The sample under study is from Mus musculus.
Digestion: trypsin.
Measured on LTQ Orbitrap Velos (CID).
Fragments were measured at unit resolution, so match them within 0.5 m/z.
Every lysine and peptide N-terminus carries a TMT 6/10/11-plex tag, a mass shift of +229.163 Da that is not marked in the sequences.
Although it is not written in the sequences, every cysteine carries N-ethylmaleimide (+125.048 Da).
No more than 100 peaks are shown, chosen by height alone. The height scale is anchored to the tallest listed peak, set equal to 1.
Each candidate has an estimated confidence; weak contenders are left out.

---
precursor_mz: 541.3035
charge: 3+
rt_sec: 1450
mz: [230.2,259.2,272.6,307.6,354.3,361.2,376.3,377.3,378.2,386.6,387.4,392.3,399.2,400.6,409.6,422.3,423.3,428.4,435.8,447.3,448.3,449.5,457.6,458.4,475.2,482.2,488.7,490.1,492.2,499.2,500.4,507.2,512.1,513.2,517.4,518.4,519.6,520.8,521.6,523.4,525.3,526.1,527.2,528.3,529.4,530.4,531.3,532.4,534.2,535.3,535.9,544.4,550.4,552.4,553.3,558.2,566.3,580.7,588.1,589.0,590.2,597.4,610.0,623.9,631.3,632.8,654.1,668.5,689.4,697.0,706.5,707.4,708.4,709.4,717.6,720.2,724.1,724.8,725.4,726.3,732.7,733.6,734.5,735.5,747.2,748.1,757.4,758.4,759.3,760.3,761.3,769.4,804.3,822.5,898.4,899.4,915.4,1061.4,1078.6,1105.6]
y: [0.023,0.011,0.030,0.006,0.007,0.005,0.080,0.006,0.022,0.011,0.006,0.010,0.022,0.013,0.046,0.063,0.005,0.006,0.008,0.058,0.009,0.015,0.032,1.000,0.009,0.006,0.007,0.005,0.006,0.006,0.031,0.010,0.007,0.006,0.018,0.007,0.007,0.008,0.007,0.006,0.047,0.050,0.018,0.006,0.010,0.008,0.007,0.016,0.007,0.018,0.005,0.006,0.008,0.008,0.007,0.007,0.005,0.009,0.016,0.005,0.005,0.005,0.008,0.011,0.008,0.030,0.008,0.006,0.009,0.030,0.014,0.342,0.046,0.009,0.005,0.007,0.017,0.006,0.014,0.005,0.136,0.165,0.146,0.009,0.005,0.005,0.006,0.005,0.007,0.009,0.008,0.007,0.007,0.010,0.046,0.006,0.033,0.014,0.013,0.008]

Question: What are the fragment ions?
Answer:
376.3 y1+ +K
447.3 y2+ +A
272.6 y3++ +P
707.4 y4+ +Y
915.4 b5+
458.4 b5++
500.4 b2-NH3+
898.4 b5-NH3+
377.3 y1+ isotope
448.3 y2+ isotope
708.4 y4+ isotope
899.4 b5-NH3+ isotope

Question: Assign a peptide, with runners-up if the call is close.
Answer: MRPWDYPAK - almost certain

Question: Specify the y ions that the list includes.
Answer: y1, y2, y3 and y4.

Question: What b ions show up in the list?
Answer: b5.